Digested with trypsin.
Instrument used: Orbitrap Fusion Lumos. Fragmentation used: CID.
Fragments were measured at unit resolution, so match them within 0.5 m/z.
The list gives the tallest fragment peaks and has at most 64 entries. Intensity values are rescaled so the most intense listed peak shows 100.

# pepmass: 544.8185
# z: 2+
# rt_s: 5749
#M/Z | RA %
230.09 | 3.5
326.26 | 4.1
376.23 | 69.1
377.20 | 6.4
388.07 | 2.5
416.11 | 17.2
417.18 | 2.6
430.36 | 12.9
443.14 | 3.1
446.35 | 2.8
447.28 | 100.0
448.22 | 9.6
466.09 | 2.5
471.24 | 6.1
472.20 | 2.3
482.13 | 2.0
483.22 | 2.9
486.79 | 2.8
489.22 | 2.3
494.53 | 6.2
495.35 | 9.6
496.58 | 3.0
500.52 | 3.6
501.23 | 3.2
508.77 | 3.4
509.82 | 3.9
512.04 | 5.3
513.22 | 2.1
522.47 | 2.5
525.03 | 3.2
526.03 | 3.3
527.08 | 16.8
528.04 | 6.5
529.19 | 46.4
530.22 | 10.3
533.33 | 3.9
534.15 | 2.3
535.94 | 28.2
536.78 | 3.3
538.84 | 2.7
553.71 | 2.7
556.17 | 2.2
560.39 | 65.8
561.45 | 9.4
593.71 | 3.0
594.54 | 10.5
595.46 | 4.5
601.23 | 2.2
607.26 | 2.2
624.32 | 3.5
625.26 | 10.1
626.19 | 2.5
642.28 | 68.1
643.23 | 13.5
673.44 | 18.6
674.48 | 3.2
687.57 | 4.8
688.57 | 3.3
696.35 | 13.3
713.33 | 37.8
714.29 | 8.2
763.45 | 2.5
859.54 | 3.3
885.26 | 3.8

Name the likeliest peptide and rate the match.
DNWLLAK[+229.1629]
How sure: almost certain
Next best: nothing close

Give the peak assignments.
447.28 (y2), 376.23 (y1), 642.28 (b5), 560.39 (y3), 529.19 (b4), 713.33 (b6), 535.94 (prec-H2O 2+), 673.44 (y4), 416.11 (b3), 643.23 (b5 isotope), 696.35 (b6-NH3), 430.36 (y5 2+), 530.22 (b4 isotope), 625.26 (b5-NH3), 448.22 (y2 isotope), 561.45 (y3 isotope), 714.29 (b6 isotope), 377.20 (y1 isotope), 624.32 (b5-H2O), 230.09 (b2), 859.54 (y5), 501.23 (a4), 674.48 (y4 isotope), 417.18 (b3 isotope), 388.07 (a3), 626.19 (b5-NH3 isotope)